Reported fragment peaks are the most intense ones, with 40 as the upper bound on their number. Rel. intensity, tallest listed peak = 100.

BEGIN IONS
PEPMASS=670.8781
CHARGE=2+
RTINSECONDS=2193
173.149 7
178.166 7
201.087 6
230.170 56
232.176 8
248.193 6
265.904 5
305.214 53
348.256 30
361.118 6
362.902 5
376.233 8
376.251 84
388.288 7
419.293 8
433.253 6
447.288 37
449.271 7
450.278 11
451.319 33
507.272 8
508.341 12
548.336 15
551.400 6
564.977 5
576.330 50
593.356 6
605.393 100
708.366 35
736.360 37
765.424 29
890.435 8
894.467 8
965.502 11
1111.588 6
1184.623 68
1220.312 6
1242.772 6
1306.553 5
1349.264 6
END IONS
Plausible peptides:
- [TMTpro]-AAEC[Carbamidomethyl]PGK[TMTpro] (0.99)
Modified residues: a TMTpro tag on the N-terminus, carbamidomethylation on C4 and a TMTpro tag on K7
Elemental formula: C45[13C]14H99N11[15N]4O17S
Share of listed intensity explained: 69%
From protein: SEC24 homolog D, COPII coat complex component (Sec24d, Q6NXL1)
Residues: 570-576
Protein's organism: Mus musculus
Residues whose order the peaks leave open: none
Labelled peaks: 451.319 [y1]; 508.341 [y2]; 605.393 [y3]; 765.424 [y4]; 894.467 [y5]; 965.502 [y6]; 376.251 [b1]; 447.288 [b2]; 576.330 [b3]; 736.360 [b4]; 890.435 [b6]; 348.256 [a1]; 419.293 [a2]; 548.336 [a3]; 708.366 [a4]; 201.087 [int. AE]; 361.118 [int. AEC[Carbamidomethyl]]; 305.214 [tag ion]

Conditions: Origin (species): Mus musculus. Sample details: material: chondrocytes; extract: total protein (unenriched); fraction: 01. The digestion used trypsin. The experiment used Orbitrap Fusion Lumos as its mass spectrometer.